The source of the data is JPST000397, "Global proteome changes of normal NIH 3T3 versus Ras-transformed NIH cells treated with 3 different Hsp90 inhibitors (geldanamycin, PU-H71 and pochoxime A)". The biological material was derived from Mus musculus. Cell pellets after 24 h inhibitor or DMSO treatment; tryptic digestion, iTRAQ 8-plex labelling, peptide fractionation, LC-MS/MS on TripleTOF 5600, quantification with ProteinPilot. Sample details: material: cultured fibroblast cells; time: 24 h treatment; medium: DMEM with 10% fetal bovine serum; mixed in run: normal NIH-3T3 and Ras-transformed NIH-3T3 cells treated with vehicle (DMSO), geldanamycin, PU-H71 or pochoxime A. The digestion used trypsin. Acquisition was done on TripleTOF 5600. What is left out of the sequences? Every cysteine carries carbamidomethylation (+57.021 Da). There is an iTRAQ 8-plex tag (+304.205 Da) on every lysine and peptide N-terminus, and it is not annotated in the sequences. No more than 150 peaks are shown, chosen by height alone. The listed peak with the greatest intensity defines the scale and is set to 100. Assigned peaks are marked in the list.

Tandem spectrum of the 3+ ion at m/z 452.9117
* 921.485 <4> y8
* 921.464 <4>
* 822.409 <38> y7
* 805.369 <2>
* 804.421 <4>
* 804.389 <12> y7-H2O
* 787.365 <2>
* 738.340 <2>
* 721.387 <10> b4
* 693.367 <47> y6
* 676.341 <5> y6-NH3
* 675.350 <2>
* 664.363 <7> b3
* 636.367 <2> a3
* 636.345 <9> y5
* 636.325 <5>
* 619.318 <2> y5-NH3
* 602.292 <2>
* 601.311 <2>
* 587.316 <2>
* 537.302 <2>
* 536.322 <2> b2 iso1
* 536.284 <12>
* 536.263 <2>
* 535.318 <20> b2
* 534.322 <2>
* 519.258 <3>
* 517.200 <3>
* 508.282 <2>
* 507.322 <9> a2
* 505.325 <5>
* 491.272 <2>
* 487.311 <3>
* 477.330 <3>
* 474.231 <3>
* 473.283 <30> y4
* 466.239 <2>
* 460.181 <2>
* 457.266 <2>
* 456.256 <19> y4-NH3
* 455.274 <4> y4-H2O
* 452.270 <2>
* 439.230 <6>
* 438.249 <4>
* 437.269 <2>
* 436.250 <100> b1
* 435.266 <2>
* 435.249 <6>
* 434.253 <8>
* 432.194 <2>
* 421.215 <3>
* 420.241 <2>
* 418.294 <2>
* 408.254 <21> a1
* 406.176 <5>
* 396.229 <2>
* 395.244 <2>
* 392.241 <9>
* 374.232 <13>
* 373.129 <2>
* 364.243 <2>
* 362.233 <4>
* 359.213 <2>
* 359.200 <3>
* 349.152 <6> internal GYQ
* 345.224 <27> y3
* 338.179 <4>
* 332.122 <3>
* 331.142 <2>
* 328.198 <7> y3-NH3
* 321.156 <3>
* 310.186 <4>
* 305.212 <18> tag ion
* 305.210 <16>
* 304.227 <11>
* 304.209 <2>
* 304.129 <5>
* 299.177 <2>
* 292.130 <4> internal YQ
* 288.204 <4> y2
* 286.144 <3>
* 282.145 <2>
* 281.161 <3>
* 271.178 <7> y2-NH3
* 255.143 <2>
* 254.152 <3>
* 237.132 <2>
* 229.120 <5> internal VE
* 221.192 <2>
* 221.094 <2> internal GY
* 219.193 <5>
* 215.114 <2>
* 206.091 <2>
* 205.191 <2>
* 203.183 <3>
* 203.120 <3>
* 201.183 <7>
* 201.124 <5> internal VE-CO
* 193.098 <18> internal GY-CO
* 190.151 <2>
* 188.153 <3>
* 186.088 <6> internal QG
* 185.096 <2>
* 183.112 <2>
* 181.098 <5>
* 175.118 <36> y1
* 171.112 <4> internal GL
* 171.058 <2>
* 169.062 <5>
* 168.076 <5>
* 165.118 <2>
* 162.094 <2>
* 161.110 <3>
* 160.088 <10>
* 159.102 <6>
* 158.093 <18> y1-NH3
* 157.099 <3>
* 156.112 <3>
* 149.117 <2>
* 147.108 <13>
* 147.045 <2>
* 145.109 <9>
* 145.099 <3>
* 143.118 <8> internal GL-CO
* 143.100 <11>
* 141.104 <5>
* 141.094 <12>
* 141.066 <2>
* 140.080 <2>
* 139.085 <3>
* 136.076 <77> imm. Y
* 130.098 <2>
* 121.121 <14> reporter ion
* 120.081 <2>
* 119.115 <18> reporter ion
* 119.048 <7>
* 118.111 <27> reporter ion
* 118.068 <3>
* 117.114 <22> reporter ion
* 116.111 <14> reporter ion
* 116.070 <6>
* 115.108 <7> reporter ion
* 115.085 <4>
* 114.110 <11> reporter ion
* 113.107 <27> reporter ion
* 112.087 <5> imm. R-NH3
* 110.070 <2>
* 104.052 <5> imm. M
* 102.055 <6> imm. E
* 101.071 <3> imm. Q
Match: MVEGYQGLR
Confidence: very strong
Mods: only the fixed ones
Chemical formula: C52[13C]7H97N16[15N]O17S
Precursor error: -3.1 ppm
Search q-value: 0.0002
Source protein: Plectin (Plec, Q9QXS1)
Protein positions: 319-327
Species: Mus musculus
Neutral mass: 1355.713 Da
Stretches of unproven order: none